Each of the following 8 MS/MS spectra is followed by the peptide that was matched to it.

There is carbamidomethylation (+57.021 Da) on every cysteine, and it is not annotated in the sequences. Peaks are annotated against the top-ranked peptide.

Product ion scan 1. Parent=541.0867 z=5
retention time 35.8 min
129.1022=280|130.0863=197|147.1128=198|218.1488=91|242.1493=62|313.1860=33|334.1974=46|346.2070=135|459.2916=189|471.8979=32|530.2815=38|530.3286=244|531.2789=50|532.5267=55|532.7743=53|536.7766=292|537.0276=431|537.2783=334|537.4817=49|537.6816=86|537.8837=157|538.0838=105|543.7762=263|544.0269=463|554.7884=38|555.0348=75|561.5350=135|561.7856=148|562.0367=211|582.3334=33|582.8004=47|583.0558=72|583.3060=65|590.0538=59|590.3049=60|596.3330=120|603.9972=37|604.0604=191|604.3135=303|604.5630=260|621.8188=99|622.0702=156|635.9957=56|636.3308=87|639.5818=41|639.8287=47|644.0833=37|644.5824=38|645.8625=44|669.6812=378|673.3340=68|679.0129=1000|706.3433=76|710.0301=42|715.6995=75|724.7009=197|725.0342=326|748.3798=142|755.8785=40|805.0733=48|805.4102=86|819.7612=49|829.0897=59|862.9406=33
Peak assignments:
  147.11 y1
  218.15 y2
  346.21 y4
  459.29 y5
  530.33 y6
  334.20 y7²⁺
  706.34 y14²⁺
  755.88 y15²⁺
  862.94 y17²⁺
  596.33 b10²⁺
  645.86 b11²⁺
  636.00 b17³⁺
  679.01 b18³⁺
  724.70 b19³⁺
  748.38 b20³⁺
  805.07 b22³⁺
  129.10 y1-H2O
  130.09 y1-NH3
  531.28 b9-NH3²⁺
  537.48 parent-H2O⁵⁺
  537.68 parent-NH3⁵⁺
  242.15 internal-ALG
  313.19 internal-ALGA
  537.88 parent-NH3⁵⁺ M+1
  538.08 parent-NH3⁵⁺ M+2
  636.33 b17³⁺ M+1
  725.03 b19³⁺ M+1
  805.41 b22³⁺ M+1
Candidates:
- IEREGRHVTLVCAGRGNEHALGAAK	0.90
Chemical formula: C112H189N41O35S
Error: -0.7 ppm
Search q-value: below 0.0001
Protein: Pyruvate dehydrogenase E1 component subunit beta (LOC113496524, A0A7E5VTA1)
Location: 230-254
Measured neutral mass: 2700.397 Da

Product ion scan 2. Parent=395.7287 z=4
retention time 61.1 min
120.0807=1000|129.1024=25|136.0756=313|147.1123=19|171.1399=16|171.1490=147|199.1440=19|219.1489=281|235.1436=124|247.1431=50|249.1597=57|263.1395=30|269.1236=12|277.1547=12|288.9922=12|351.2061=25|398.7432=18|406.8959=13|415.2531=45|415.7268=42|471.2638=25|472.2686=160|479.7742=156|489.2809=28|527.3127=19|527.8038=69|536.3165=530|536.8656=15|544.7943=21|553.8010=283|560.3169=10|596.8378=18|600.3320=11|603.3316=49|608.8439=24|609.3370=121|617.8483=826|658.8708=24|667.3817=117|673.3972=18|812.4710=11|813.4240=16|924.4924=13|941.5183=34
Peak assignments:
  147.11 y1
  560.32 y4
  673.40 y5
  415.25 y6²⁺
  479.77 y7²⁺
  536.32 y8²⁺
  617.85 y9²⁺
  667.38 y10²⁺
  247.14 b2
  129.10 y1-H2O
  812.47 y6-NH3
  941.52 y7-NH3
  471.26 y7-NH3²⁺
  527.31 y8-H2O²⁺
  527.80 y8-NH3²⁺
  608.84 y9-H2O²⁺
  609.34 y9-NH3²⁺
  658.87 y10-NH3²⁺
  219.15 a2
  171.15 internal-VV-CO
  199.14 internal-VV
  235.14 internal-VY-CO
  249.16 internal-YI-CO
  263.14 internal-VY
  277.15 internal-YI
  120.08 imm F
  136.08 imm Y
Candidates:
- FVVYIERIQREK	0.99
Chemical formula: C73H118N20O19
Error: -1.6 ppm
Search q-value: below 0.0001
Protein: 60S ribosomal protein L26 (LOC113505833, A0A7E5WUF4)
Location: 78-89
Measured neutral mass: 1578.886 Da

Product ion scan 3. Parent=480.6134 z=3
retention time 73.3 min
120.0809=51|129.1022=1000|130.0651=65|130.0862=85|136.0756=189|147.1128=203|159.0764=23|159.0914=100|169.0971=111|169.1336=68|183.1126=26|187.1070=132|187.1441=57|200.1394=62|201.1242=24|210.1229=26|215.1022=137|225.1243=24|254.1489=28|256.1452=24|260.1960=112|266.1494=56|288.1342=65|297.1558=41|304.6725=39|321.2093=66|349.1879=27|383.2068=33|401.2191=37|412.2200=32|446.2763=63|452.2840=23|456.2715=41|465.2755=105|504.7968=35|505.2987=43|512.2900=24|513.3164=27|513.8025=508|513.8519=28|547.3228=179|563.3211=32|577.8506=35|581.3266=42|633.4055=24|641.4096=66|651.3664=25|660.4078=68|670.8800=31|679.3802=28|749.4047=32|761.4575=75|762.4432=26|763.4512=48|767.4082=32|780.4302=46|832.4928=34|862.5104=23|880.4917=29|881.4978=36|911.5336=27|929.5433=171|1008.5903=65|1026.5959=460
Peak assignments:
  147.11 y1
  260.20 y2
  446.28 y3
  547.32 y4
  660.41 y5
  761.46 y6
  832.49 y7
  929.54 y8
  465.28 y8²⁺
  1026.60 y9
  513.80 y9²⁺
  577.85 y10²⁺
  670.88 y12²⁺
  215.10 b2
  256.15 b5²⁺
  304.67 b6²⁺
  679.38 b7
  780.43 b8
  129.10 y1-H2O
  130.09 y1-NH3
  911.53 y8-H2O
  456.27 y8-H2O²⁺
  1008.59 y9-H2O
  504.80 y9-H2O²⁺
  187.11 a2
  169.10 internal-PA
  200.14 internal-AK
  266.15 internal-PPA
  288.13 internal-TW
  383.21 internal-ITW-H2O
  401.22 internal-ITW
  412.22 internal-DAKP
  581.33 internal-PPATIT
  159.09 imm W
  505.30 y9-H2O²⁺ M+1
Candidates:
- VDAKPPATITWLK	0.99
Chemical formula: C68H110N16O18
Error: -0.0 ppm
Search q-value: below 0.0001
Protein: Hemolin (LOC113500009, A0A7E5W7H7)
Location: 535-547
Measured neutral mass: 1438.818 Da

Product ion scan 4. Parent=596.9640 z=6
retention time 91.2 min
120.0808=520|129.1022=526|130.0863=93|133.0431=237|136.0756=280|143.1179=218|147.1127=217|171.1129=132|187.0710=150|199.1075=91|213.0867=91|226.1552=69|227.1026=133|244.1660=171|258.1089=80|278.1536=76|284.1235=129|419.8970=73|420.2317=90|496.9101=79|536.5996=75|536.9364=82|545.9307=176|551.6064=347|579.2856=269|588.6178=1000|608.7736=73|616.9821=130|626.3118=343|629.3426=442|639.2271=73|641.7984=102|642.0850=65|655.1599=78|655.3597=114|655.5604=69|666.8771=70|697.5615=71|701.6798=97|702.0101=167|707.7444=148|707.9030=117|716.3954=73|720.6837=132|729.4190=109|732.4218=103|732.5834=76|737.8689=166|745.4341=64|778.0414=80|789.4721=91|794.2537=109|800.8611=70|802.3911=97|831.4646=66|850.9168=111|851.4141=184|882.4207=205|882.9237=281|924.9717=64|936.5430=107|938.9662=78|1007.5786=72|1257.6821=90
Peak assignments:
  147.11 y1
  278.15 y2
  831.46 y6
  1257.68 y10
  629.34 y10²⁺
  419.90 y10³⁺
  737.87 y12²⁺
  802.39 y13²⁺
  850.92 y14²⁺
  536.94 y26⁶⁺
  496.91 b12³⁺
  545.93 b13³⁺
  882.42 b14²⁺
  588.62 b14³⁺
  938.97 b15²⁺
  626.31 b15³⁺
  701.68 b17³⁺
  720.68 b18³⁺
  129.10 y1-H2O
  130.09 y1-NH3
  187.07 internal-EG
  199.11 internal-PE-CO
  227.10 internal-PE
  284.12 internal-PEG
  120.08 imm F
  133.04 imm C(cam)
  420.23 y10³⁺ M+1
  702.01 b17³⁺ M+1
  851.41 y14²⁺ M+1
  882.92 b14²⁺ M+1
Candidates:
- FNVDRPRERASCFQIPEGCPSEIFRHLMK	0.90
Chemical formula: C155H242N48O44S3
Error: +1.9 ppm
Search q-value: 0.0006
Protein: non-specific protein-tyrosine kinase (LOC113495033, A0A7E5VM51)
Location: 1055-1083
Measured neutral mass: 3575.740 Da

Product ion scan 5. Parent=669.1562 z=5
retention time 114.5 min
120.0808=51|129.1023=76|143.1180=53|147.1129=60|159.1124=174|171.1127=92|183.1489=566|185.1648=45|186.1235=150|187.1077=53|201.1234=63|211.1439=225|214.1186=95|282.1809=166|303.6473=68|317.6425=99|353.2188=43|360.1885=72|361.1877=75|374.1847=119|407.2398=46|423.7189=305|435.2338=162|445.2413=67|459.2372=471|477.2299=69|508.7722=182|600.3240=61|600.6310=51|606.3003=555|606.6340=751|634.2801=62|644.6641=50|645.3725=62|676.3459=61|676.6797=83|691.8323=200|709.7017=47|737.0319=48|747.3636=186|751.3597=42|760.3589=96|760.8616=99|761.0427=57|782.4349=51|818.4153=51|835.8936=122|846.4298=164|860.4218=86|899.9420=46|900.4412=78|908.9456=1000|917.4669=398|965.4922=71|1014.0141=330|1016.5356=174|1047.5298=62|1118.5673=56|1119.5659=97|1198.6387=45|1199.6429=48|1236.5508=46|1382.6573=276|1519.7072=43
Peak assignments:
  147.11 y1
  1382.66 y11
  691.83 y11²⁺
  1519.71 y12
  760.36 y12²⁺
  860.42 y14²⁺
  908.95 y15²⁺
  606.30 y15³⁺
  965.49 y16²⁺
  1014.01 y17²⁺
  676.35 y17³⁺
  634.28 b5
  317.64 b5²⁺
  747.36 b6
  374.18 b6²⁺
  846.43 b7
  423.72 b7²⁺
  917.47 b8
  459.24 b8²⁺
  1016.54 b9
  508.77 b9²⁺
  129.10 y1-H2O
  751.36 y12-H2O²⁺
  899.94 y15-H2O²⁺
  782.43 b7-CH4SO
  900.44 b8-NH3
  1198.64 b11-H2O
  143.12 internal-VA-CO
  159.11 internal-SV-CO
  171.11 internal-VA
  183.15 internal-PL-CO
  187.11 internal-SV
  201.12 internal-LS
  211.14 internal-PL
  435.23 internal-PSLH
  645.37 internal-PLPSLH
  120.08 imm F
  606.63 y15³⁺ M+1
  676.68 y17³⁺ M+1
  760.86 y12²⁺ M+1
  1199.64 b11-H2O M+1
Candidates:
- M(+15.99)ACRVLVAVLSVPLPSLHPEFDRFVETDK	0.90
Chemical formula: C150H241N39O43S2
Error: +4.0 ppm
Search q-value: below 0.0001
Protein: Eukaryotic translation initiation factor 3 subunit A (LOC113502878, A0A7E5WI27)
Location: 320-348
Measured neutral mass: 3340.745 Da

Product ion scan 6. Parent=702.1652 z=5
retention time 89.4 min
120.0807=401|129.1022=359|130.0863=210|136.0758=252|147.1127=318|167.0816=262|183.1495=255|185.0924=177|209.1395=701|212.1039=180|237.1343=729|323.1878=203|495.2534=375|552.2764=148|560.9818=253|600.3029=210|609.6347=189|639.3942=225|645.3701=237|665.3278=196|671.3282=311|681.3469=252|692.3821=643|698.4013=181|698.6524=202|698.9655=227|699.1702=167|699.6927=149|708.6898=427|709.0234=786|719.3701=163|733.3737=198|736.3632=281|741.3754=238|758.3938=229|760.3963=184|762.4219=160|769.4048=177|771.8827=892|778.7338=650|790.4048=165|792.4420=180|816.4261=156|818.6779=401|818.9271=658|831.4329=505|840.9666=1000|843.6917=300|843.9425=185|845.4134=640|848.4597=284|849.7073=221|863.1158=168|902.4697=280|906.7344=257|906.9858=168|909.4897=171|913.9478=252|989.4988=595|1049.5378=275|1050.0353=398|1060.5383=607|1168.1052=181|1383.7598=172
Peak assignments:
  147.11 y1
  645.37 y5
  323.19 y5²⁺
  760.40 y6
  831.43 y7
  902.47 y8
  989.50 y9
  495.25 y9²⁺
  1060.54 y10
  1383.76 y13
  692.38 y13²⁺
  792.44 y15²⁺
  840.97 y16²⁺
  560.98 y16³⁺
  909.49 y17²⁺
  237.13 b2
  736.36 b13²⁺
  771.88 b14²⁺
  845.41 b15²⁺
  913.95 b16²⁺
  609.63 b16³⁺
  708.69 b19³⁺
  778.73 b21³⁺
  816.43 b22³⁺
  129.10 y1-H2O
  130.09 y1-NH3
  209.14 a2
  167.08 internal-PS-H2O
  185.09 internal-PS
  120.08 imm F
  709.02 b19³⁺ M+1
Candidates:
- HVLEGHDRGVNWAAFHPSLPLIASAADDRQVK	0.90
Chemical formula: C156H240N48O45
Error: -2.0 ppm
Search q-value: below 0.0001
Protein: Coatomer subunit alpha (LOC113495443, A0A7E5VNQ1)
Location: 206-237
Measured neutral mass: 3505.790 Da

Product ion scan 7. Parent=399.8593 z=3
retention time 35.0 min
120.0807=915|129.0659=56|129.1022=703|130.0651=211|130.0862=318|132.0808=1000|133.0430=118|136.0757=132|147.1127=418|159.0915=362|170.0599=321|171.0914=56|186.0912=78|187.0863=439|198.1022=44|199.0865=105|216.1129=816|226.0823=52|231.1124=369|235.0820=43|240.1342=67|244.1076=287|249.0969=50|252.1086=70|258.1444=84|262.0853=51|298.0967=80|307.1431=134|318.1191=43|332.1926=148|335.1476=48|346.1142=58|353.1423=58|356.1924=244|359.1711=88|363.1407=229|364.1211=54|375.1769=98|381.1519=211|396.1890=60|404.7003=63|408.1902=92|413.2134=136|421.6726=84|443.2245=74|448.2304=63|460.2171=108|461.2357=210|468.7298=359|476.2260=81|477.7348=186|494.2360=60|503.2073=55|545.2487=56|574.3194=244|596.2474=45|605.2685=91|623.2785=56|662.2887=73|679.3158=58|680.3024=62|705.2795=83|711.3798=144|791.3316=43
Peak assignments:
  147.11 y1
  332.19 y3
  461.24 y4
  574.32 y5
  711.38 y6
  356.19 y6²⁺
  413.21 y7²⁺
  477.73 y8²⁺
  244.11 b2
  129.10 y1-H2O
  130.09 y1-NH3
  258.14 y2-NH3
  443.22 y4-H2O
  404.70 y7-NH3²⁺
  468.73 y8-H2O²⁺
  216.11 a2
  363.14 internal-ENH-H2O
  381.15 internal-ENH
  494.24 internal-ENHI
  159.09 imm W
Candidates:
- GWENHIEGQK	0.99
Chemical formula: C52H76N16O17
Error: -1.1 ppm
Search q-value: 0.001
Protein: Dynein heavy chain, cytoplasmic (LOC113503403, A0A7E5WLB6)
Location: 667-676
Measured neutral mass: 1196.556 Da

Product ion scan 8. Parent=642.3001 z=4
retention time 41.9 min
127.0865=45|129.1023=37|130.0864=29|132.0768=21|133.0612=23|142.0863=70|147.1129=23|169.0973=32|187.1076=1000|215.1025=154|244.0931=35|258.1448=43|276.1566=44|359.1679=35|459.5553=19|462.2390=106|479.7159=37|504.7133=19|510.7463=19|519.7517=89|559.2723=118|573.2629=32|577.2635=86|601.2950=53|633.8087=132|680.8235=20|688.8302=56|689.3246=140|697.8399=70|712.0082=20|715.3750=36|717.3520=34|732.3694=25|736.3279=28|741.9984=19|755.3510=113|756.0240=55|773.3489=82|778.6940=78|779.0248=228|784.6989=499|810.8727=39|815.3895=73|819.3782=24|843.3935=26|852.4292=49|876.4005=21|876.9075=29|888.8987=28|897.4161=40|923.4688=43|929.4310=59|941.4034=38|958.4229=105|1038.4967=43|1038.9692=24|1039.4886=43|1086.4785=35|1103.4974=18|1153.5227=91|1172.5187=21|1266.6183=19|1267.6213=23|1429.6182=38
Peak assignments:
  147.11 y1
  276.16 y2
  559.27 y5
  715.38 y6
  852.43 y7
  923.47 y8
  462.24 y8²⁺
  1038.50 y9
  519.75 y9²⁺
  1153.52 y10
  577.26 y10²⁺
  1266.62 y11
  633.81 y11²⁺
  697.84 y12²⁺
  755.35 y13²⁺
  819.38 y14²⁺
  876.40 y15²⁺
  717.35 y18³⁺
  784.70 y20³⁺
  215.10 b2
  573.26 b5
  815.39 b7
  929.43 b8
  1172.52 b10
  129.10 y1-H2O
  130.09 y1-NH3
  258.14 y2-H2O
  510.75 y9-H2O²⁺
  688.83 y12-H2O²⁺
  689.32 y12-NH3²⁺
  810.87 y14-NH3²⁺
  1039.49 b9-H2O
  187.11 a2
  244.09 internal-EN
  359.17 internal-SDR
  876.91 y15²⁺ M+1
  1267.62 y11 M+1
Candidates:
- DVSDRIENQDQLDDAHRPGEEK	0.99
Chemical formula: C103H164N34O43
Error: +0.8 ppm
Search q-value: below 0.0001
Protein: Midasin (LOC113494871, A0A7E5VLK3)
Location: 4487-4508
Measured neutral mass: 2565.171 Da

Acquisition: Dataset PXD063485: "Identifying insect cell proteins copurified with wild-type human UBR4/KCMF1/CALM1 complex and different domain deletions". Sample species: Trichoplusia ni. Human UBR4/KCMF1/CALM1 E4 ubiquitin ligase complexes (wild type and deletions of the KCMF1 ZZ-DZB domain, the UBR4 BS2 domain or the UBR4 UBL domain) were purified from insect cells. LC-MS identified insect proteins that copurify with the complexes, looking for proteins lost on domain deletion. Digests with three proteases were used to map the native N-termini of the copurified proteins. Each run is a combined search result covering several complex variants. The sample: strain: High Five cells; material: purified recombinant human UBR4/KCMF1/CALM1 complex with copurified insect proteins; extract: HisTrap affinity and size-exclusion purification. Cleaved with trypsin. For these measurements the instrument was Orbitrap Exploris 480 and fragmentation was done by HCD.